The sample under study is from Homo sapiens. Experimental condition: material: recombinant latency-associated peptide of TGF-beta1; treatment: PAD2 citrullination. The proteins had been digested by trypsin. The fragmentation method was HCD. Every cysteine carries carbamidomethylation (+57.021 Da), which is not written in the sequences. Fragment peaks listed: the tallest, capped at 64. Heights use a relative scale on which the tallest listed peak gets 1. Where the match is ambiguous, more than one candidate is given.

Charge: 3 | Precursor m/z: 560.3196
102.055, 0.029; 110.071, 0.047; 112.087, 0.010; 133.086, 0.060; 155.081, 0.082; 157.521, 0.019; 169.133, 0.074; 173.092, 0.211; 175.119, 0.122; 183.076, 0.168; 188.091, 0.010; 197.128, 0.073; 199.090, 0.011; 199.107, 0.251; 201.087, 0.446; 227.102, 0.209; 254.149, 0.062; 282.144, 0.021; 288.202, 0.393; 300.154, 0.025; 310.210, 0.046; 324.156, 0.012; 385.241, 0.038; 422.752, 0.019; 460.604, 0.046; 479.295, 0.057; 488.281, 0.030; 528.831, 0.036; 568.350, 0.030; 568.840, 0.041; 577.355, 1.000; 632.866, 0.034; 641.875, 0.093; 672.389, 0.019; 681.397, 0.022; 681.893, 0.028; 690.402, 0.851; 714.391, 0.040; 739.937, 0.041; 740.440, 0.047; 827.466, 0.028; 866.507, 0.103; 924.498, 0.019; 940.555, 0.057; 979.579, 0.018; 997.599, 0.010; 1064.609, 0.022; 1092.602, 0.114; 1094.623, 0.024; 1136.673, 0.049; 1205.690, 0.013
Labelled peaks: 175.12 y1; 288.20 y2; 488.28 y4; 422.75 y7++; 479.30 y8++; 528.83 y9++; 577.36 y10++; 641.88 y11++; 690.40 y12++; 460.60 y12+++; 739.94 y13++; 201.09 b2; 300.15 b3; 714.39 y6-NH3; 827.47 y7-NH3; 940.56 y8-NH3; 1136.67 y10-NH3; 568.35 y10-H2O++; 568.84 y10-NH3++; 632.87 y11-H2O++; 681.40 y12-H2O++; 681.89 y12-NH3++; 183.08 b2-H2O; 282.14 b3-H2O; 102.06 a1; 173.09 a2; 169.13 internal VP-CO; 197.13 internal VP; 199.11 internal PE-CO; 227.10 internal PE; 310.21 internal PVL; 324.16 internal PEP; 112.09 Imm-R-NH3; 740.44 y13++ isotope
Best candidate: EAVPEPVLLSRAELR [99%]
PTMs: none; Chemical formula: C74H127N21O23; Theoretical neutral mass: 1677.9414 Da; Precursor error: -2.6 ppm; Bonds covered: 10 of 14; Protein match: Transforming growth factor beta-1 proprotein (TGFB1, P01137); Observed mass: 1677.937 Da; Stretches of unproven order: E1-A2, L9-R11, A12-E13